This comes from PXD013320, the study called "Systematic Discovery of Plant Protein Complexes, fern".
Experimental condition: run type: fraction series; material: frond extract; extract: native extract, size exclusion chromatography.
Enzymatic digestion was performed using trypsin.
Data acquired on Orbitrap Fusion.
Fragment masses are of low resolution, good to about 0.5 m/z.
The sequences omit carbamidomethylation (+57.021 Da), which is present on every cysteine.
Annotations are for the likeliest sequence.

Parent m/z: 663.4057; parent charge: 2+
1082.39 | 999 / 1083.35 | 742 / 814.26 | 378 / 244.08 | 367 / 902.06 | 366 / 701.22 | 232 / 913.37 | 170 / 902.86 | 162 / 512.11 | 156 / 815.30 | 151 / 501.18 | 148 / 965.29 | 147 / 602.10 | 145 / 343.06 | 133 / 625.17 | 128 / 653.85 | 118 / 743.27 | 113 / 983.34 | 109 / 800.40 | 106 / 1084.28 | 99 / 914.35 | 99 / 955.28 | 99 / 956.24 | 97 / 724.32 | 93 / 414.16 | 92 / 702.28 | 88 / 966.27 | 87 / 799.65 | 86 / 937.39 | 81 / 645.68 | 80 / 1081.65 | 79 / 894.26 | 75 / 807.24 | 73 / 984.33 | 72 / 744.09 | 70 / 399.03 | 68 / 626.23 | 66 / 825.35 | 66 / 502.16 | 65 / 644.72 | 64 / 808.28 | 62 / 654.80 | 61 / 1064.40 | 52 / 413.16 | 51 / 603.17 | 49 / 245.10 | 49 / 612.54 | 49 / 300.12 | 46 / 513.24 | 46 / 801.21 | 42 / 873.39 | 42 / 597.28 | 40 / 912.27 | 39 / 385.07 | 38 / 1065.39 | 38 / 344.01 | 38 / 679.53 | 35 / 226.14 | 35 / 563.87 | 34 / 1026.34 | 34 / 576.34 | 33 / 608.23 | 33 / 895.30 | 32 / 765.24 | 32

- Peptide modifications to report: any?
  No, there is none to report.

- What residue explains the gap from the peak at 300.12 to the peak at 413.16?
  Subtraction gives 113.04, which matches the residue mass of leucine or isoleucine (L/I) (113.08).

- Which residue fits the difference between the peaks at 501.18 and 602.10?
  The residue matching the gap of 100.92 is threonine (T), residue mass 101.05.

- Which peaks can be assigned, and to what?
    1082.39 b11
  1083.35 b11 isotope
  814.26 y8
  244.08 y2
  701.22 y7
  913.37 y9
  512.11 b5
  815.30 y8 isotope
  501.18 y5
  965.29 b10-18
  602.10 y6
  343.06 y3
  625.17 b6
  983.34 b10
  914.35 y9 isotope
  724.32 b7
  414.16 y4
  702.28 y7 isotope
  966.27 b10-18 isotope
  894.26 b9-18
  807.24 b8-18
  984.33 b10 isotope
  626.23 b6 isotope
  825.35 b8
  502.16 y5 isotope
  1064.40 b11-18
  413.16 b4
  603.17 y6 isotope
  300.12 b3
  513.24 b5 isotope
  597.28 a6
  912.27 b9
  385.07 a4
  1065.39 b11-18 isotope
  1026.34 y10

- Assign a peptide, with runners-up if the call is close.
  IDALVIVTSAVPK (99%)

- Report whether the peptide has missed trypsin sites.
  None present.

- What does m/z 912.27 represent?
  You are looking at b9 at m/z 912.27, which corresponds to the first 9 residues (IDALVIVTS), charge 1+.

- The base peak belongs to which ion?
  Identity of m/z 1082.39: b11 - the first 11 residues (IDALVIVTSAV), charge 1+.